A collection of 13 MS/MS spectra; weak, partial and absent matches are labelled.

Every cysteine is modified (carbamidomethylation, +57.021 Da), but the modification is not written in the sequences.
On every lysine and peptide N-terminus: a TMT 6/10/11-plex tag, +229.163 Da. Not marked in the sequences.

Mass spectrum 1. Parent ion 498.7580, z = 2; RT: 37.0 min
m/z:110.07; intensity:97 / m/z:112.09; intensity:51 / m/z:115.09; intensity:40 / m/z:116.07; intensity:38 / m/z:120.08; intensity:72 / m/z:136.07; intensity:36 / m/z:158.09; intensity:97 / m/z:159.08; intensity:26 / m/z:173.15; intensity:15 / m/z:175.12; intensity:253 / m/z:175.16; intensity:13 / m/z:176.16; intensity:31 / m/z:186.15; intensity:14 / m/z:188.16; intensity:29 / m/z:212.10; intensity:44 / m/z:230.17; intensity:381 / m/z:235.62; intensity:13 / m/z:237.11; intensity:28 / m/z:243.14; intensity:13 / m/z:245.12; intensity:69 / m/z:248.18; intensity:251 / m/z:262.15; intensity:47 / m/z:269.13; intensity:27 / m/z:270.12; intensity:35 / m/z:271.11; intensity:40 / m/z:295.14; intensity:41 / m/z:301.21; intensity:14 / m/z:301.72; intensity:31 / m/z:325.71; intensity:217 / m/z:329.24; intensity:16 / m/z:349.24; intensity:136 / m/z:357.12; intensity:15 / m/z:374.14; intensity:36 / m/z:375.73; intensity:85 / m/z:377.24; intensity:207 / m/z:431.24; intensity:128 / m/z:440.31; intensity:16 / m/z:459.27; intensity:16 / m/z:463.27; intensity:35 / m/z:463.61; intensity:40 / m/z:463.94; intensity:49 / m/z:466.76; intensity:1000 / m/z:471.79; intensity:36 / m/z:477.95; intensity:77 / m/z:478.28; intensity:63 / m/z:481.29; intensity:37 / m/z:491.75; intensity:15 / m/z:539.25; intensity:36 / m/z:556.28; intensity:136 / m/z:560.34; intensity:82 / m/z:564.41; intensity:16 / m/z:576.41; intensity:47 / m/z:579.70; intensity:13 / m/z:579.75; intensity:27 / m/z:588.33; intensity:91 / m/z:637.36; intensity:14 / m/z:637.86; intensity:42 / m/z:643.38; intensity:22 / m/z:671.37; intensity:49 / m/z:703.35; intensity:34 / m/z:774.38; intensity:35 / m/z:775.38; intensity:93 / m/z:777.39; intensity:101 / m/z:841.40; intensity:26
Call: unassigned

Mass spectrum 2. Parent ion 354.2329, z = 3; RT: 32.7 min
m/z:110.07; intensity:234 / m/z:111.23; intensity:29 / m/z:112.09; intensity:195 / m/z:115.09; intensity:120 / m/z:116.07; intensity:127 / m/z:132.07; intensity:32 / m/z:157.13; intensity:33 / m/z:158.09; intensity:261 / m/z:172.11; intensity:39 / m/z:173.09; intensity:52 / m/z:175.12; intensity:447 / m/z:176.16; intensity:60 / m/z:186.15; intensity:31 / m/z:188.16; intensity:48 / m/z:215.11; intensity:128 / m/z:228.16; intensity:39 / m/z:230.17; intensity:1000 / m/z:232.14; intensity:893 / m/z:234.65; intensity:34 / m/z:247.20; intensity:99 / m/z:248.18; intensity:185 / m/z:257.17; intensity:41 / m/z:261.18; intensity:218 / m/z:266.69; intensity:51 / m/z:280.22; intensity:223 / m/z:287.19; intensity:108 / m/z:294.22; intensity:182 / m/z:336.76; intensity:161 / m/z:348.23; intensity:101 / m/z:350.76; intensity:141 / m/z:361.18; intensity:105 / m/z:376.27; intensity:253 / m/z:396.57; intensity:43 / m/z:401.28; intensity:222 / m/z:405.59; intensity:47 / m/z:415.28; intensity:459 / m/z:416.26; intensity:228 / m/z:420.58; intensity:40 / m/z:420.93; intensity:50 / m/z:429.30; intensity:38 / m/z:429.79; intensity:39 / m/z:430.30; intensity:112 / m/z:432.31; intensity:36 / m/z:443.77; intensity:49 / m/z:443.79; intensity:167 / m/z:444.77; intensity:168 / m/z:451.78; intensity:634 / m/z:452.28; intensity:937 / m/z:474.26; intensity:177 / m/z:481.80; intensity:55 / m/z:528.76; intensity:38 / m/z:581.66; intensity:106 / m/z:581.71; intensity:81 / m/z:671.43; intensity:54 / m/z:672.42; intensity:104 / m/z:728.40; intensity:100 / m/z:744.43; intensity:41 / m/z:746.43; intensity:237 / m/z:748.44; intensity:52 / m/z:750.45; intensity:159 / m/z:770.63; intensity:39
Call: unassigned

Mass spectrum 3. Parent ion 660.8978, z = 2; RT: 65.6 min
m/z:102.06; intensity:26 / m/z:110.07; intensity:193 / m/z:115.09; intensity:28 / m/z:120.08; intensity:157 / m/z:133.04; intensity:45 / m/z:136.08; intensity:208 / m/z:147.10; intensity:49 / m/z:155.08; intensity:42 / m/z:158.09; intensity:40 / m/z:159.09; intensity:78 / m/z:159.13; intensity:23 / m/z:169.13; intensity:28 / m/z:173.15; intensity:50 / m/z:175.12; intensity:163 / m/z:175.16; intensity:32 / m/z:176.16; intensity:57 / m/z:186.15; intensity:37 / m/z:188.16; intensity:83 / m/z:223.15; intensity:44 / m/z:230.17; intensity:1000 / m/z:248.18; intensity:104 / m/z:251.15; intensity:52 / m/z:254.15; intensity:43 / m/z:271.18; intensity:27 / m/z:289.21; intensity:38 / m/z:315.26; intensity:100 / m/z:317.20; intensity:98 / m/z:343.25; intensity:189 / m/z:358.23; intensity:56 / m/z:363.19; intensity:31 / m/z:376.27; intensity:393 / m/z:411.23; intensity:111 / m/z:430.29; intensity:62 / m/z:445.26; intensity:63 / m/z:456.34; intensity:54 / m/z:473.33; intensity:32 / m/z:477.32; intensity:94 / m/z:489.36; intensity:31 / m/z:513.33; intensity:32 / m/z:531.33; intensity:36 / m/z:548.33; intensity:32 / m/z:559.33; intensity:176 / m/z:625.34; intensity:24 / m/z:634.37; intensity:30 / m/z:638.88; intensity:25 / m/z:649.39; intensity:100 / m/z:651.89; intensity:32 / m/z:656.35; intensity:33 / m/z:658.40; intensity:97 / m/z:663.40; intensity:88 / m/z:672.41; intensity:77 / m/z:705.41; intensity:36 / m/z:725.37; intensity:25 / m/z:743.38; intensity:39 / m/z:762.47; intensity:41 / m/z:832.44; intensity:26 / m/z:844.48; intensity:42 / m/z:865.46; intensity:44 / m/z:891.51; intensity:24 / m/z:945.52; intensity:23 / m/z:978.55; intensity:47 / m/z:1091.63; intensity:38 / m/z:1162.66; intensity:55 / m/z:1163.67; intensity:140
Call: SLEVWTK
Probability correct: 0.80
Matched peaks: 102.06 is imm(E), 159.09 is imm(W), 230.17 is cleaved tag, 289.21 is a1, 317.20 is b1, 376.27 is y1, 430.29 is b2, 477.32 is y2, 531.33 is a3, 559.33 is b3, 651.89 is precursor-H2O++, 658.40 is b4, 663.40 is y3, 762.47 is y4, 844.48 is b5, 891.51 is y5, 945.52 is b6

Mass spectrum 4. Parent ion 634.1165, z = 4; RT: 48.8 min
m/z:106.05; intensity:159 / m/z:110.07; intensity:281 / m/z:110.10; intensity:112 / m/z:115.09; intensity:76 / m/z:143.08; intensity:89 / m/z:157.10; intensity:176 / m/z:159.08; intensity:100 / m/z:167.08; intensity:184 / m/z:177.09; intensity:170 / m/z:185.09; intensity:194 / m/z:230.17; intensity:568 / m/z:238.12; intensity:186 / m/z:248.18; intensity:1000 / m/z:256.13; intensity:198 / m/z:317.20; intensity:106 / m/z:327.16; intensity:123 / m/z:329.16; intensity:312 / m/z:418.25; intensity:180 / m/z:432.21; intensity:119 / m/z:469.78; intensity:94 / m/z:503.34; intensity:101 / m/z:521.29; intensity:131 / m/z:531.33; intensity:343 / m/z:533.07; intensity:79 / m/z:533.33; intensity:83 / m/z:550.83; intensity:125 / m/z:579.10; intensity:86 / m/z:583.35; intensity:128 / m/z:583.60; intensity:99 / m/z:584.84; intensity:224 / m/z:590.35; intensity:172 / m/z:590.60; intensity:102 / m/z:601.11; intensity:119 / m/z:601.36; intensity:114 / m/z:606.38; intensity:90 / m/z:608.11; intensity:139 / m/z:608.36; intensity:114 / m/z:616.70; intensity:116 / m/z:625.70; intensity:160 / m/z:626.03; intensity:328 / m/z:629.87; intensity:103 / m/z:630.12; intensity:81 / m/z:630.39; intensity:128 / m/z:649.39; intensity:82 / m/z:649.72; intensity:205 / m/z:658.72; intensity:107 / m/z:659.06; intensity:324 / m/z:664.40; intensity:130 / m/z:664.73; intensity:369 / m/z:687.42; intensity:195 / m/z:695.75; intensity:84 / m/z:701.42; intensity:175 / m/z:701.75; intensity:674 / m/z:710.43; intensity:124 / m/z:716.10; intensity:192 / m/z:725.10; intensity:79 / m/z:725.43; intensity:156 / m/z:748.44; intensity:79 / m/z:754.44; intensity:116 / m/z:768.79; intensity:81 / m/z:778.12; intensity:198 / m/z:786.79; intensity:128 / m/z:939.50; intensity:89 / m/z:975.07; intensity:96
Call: none found

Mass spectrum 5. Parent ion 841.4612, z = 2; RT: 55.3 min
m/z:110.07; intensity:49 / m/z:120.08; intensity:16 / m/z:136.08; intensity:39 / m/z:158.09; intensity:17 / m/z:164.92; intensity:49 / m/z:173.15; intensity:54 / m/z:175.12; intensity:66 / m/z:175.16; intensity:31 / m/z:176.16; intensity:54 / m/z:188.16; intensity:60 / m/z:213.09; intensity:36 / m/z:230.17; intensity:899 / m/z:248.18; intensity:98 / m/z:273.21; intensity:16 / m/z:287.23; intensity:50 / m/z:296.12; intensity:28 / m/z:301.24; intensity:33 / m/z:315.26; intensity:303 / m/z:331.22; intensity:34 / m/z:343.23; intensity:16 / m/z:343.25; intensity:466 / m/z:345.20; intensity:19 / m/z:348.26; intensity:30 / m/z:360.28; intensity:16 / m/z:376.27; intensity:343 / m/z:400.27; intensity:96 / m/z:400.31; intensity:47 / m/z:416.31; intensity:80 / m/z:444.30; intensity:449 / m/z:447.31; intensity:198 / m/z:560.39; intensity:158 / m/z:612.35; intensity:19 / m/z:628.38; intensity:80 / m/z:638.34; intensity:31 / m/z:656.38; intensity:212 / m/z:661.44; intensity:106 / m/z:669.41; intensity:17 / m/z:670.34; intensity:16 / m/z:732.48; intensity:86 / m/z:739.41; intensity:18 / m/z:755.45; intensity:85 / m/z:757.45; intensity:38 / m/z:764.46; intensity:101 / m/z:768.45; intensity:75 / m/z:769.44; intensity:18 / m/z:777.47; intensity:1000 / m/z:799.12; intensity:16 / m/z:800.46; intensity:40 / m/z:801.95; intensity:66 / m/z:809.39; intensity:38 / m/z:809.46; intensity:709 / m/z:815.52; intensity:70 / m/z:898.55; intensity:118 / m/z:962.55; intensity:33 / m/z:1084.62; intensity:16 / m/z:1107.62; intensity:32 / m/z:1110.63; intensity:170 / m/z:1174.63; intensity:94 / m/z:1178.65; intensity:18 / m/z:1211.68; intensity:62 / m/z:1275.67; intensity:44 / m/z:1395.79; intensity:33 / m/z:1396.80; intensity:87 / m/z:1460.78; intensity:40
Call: ITPDM[Oxidation]M[Oxidation]ATLAK
Probability correct: 0.90
Precursor error: -7.0 ppm | Backbone bonds with an ion: 8 of 10 | Residues whose order the peaks leave open: P3-D4
Matched peaks: 230.17 is cleaved tag, 315.26 is a1, 343.25 is b1, 376.27 is y1, 416.31 is a2, 444.30 is b2, 447.31 is y2, 560.39 is y3, 628.38 is a4, 638.34 is y10-CH4SO++, 656.38 is b4, 661.44 is y4, 670.34 is y10++, 732.48 is y5, 739.41 is b5-CH4SO, 809.46 is precursor-CH4SO++, 815.52 is y6-CH4SO, 962.55 is y7-CH4SO, 1174.63 is y9-CH4SO, 1275.67 is y10-CH4SO

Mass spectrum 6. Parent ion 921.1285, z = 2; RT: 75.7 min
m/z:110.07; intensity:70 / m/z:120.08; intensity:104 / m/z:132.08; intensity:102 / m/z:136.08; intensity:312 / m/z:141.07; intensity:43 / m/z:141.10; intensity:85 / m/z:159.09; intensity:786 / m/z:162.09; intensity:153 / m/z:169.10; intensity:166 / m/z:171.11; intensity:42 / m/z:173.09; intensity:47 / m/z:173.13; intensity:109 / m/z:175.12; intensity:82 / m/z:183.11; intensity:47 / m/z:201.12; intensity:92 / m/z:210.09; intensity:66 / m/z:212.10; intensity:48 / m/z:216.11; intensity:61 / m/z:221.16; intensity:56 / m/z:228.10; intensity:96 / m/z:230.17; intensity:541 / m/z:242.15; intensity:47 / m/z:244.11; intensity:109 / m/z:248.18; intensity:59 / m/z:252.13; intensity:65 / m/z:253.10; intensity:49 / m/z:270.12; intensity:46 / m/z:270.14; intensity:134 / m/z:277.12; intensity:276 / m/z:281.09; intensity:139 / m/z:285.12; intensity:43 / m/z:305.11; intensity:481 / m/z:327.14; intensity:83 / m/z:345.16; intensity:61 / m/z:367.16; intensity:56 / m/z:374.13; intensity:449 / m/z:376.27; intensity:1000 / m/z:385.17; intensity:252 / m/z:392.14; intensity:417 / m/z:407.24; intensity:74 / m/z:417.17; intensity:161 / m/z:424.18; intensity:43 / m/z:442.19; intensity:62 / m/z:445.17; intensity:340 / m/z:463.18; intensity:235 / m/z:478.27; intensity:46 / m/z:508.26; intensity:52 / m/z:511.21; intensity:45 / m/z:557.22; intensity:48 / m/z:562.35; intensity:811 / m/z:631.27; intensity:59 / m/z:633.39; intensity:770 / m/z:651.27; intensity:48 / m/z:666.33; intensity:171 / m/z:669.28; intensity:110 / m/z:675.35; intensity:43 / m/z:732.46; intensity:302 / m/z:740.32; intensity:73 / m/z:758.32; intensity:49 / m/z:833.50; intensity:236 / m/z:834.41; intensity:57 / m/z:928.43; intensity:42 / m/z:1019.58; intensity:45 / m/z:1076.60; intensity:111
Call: no reliable match

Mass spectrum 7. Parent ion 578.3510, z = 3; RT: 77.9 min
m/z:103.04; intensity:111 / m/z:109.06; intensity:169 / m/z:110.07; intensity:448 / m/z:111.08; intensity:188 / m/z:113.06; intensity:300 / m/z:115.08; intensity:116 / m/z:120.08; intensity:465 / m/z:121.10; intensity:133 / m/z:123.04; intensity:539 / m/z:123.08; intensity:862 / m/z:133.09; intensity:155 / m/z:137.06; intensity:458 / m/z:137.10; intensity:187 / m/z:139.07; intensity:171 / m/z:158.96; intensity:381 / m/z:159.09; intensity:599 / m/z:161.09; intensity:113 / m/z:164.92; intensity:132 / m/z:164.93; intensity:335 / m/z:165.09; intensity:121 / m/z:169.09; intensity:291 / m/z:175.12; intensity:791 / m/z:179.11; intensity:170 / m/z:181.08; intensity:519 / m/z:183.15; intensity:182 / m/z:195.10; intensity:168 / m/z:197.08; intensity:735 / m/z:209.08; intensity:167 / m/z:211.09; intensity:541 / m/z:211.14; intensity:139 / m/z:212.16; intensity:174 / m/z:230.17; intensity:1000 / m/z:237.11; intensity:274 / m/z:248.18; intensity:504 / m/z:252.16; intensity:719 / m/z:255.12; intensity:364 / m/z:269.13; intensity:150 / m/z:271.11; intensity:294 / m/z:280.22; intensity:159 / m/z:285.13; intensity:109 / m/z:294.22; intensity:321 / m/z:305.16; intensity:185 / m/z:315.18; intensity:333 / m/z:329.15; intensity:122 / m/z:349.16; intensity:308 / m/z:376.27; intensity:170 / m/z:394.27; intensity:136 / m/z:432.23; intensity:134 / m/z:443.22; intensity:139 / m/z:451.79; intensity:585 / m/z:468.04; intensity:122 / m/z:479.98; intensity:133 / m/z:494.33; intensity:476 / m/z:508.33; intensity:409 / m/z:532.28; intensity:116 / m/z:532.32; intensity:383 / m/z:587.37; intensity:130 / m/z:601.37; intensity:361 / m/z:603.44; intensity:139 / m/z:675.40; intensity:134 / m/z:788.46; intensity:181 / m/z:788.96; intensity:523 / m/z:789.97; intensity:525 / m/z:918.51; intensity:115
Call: KVESLWPIFR
Probability correct: 0.65
Matched peaks: 120.08 is imm(F), 159.09 is imm(W), 175.12 is y1, 230.17 is cleaved tag, 294.22 is b1++, 305.16 is y2-NH3, 451.79 is b4++, 508.33 is b5++, 532.32 is y4, 601.37 is b6++, 918.51 is y7

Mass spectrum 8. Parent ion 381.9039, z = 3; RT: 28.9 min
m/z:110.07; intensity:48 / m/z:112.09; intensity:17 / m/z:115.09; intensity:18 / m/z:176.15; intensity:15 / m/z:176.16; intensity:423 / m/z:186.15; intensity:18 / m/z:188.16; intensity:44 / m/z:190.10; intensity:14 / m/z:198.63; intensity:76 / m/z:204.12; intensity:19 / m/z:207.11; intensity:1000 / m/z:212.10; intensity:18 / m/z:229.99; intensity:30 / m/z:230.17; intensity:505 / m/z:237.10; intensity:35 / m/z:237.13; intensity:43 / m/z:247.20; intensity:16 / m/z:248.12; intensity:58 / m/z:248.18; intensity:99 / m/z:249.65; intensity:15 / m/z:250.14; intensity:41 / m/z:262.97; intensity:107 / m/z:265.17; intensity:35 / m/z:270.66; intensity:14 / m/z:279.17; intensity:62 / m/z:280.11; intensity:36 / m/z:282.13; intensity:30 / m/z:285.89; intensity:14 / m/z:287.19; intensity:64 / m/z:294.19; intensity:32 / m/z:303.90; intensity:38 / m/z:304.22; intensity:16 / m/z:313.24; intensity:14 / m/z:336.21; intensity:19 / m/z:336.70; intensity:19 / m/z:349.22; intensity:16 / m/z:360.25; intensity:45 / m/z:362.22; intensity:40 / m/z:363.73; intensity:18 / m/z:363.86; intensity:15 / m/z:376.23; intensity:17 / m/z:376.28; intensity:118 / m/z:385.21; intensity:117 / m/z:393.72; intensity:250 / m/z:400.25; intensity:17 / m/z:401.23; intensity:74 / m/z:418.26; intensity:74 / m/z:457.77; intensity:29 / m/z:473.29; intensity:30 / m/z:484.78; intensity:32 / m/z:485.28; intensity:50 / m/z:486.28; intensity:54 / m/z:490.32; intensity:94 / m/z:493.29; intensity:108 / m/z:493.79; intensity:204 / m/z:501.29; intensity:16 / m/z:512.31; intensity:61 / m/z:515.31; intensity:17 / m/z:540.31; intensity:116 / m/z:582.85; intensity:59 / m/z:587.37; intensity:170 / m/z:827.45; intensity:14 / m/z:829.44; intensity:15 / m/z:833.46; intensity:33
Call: none found

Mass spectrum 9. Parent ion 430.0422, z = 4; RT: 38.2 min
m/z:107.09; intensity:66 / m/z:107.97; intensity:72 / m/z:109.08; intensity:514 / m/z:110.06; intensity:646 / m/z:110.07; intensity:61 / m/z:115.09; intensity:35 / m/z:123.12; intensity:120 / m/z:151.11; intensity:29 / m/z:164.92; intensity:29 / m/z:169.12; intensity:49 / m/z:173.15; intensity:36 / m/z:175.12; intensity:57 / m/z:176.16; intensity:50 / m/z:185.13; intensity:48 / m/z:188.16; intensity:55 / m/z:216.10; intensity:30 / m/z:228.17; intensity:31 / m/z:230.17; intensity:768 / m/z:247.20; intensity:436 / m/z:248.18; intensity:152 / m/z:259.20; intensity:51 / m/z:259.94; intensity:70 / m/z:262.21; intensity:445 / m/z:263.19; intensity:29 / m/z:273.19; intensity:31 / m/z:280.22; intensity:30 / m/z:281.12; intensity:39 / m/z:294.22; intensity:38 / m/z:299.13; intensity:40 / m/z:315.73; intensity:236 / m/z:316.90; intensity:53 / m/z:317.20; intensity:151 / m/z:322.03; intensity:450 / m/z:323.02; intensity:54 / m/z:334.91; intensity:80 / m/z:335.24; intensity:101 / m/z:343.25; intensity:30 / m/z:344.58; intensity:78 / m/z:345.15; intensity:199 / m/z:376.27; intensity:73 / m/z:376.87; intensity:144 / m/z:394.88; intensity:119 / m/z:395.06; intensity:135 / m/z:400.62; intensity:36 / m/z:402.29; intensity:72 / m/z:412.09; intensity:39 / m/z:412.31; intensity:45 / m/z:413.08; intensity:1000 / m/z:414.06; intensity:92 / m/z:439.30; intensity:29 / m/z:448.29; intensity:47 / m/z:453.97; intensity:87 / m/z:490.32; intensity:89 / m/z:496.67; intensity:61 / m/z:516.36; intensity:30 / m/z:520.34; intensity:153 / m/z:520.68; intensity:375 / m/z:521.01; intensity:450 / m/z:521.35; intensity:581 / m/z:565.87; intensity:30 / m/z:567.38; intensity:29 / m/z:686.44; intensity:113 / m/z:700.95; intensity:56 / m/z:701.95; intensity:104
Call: KSKPVNK
Probability correct: 0.35
Matched peaks: 230.17 is cleaved tag, 294.22 is b1++, 344.58 is b3+++, 376.27 is y1, 490.32 is y2, 516.36 is b3++, 565.87 is y6++, 686.44 is y4

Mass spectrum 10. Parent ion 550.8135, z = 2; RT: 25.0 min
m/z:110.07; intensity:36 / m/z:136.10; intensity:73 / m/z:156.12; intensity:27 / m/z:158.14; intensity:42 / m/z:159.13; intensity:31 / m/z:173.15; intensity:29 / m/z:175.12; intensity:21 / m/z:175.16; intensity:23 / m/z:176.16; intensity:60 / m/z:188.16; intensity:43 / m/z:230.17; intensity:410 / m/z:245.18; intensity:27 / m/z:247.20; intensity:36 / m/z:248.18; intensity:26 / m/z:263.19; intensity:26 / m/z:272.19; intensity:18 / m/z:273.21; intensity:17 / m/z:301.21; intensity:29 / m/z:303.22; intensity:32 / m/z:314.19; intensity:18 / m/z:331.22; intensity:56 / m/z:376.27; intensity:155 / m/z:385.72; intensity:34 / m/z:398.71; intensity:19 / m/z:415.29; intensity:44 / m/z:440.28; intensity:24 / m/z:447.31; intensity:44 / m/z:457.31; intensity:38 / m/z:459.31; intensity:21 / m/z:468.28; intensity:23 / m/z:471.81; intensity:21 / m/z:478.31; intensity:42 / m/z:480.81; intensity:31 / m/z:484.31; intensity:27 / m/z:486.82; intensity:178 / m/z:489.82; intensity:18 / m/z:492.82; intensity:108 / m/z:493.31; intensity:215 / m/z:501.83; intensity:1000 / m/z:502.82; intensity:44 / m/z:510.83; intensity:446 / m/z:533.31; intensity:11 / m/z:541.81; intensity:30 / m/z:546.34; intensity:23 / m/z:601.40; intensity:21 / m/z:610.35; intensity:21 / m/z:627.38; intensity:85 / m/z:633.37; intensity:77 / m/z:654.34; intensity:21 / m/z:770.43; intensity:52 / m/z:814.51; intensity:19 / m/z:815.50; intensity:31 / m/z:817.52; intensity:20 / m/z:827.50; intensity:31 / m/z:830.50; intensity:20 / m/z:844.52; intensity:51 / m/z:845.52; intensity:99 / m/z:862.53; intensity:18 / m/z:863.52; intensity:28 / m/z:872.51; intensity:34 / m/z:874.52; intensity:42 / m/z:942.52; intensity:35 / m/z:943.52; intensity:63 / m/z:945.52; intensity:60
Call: no confident match

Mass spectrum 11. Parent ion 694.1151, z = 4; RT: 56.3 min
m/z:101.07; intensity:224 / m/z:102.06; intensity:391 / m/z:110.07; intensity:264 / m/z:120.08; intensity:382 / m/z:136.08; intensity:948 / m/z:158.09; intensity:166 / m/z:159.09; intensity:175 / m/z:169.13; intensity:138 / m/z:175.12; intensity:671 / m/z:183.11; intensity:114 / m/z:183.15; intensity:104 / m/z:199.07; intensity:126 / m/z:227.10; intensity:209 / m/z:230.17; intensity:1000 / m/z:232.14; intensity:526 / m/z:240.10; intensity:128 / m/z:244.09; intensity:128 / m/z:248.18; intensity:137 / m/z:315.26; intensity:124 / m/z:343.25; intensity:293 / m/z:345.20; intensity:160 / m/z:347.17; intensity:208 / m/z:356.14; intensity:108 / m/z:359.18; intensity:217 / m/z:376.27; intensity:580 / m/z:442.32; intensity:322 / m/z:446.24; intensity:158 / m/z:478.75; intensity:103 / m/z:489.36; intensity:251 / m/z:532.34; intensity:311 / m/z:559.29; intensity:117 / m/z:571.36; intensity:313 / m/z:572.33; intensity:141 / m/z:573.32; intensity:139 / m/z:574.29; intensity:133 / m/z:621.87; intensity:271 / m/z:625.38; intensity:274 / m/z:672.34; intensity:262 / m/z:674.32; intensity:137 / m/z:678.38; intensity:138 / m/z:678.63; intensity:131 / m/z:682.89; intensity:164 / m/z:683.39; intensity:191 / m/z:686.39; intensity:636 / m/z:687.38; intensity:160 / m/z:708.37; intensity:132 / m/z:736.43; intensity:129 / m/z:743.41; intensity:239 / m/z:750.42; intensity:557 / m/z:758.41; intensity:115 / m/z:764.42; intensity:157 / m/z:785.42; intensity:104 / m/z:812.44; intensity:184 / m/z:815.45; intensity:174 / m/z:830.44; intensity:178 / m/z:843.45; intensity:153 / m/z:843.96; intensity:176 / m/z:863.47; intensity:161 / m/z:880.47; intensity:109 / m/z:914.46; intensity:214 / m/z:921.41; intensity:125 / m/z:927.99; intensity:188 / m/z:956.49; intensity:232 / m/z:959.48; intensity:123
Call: not identified

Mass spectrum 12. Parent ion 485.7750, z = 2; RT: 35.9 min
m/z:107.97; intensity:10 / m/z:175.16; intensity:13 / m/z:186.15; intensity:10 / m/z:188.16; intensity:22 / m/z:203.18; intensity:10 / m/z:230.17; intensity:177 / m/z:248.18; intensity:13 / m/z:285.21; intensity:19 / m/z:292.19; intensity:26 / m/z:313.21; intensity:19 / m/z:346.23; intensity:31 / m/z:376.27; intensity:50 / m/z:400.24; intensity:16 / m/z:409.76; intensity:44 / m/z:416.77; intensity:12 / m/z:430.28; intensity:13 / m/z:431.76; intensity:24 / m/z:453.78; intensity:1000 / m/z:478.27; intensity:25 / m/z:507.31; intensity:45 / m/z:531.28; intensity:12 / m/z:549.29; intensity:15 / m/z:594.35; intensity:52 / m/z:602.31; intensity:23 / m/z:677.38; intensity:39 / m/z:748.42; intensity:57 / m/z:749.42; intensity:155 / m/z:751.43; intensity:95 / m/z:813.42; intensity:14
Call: unassigned

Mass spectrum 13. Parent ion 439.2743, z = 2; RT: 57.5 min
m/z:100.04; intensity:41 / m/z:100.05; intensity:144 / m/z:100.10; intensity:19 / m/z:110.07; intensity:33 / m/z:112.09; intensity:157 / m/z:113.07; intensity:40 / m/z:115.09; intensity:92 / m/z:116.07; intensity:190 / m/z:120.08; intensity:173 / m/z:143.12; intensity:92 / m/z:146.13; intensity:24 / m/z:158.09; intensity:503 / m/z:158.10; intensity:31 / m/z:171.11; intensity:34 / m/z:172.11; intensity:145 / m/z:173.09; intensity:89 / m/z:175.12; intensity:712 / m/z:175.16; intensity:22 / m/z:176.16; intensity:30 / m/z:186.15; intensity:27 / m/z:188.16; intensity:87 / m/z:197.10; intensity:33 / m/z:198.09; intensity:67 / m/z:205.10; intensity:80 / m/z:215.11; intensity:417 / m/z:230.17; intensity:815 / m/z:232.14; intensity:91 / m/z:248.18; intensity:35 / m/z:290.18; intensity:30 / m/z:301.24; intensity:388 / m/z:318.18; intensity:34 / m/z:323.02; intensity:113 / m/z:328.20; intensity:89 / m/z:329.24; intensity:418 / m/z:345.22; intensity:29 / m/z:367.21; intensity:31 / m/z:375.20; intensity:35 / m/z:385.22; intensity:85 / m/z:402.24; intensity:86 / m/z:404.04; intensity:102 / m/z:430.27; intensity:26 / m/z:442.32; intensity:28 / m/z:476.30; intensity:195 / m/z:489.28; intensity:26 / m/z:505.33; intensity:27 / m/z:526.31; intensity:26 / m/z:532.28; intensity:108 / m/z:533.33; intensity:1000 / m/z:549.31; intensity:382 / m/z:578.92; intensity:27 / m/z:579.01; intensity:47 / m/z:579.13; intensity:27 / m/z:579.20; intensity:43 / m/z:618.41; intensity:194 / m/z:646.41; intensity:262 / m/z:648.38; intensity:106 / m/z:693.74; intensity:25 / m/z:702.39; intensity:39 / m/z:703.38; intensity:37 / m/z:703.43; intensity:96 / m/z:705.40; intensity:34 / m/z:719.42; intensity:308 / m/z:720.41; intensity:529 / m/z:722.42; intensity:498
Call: unassigned

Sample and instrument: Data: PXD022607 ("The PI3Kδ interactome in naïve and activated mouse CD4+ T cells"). The specimen is from Mus musculus. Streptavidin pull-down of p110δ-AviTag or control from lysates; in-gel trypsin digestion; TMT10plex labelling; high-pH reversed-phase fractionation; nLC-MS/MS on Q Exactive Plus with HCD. The sample: material: CD4+ T cell blasts; extract: streptavidin affinity purification; mixed: p110δ-AviTag vs control pull-down, unstimulated vs TCR-stimulated. Protease used: trypsin. Which instrument and fragmentation? Q Exactive Plus and HCD.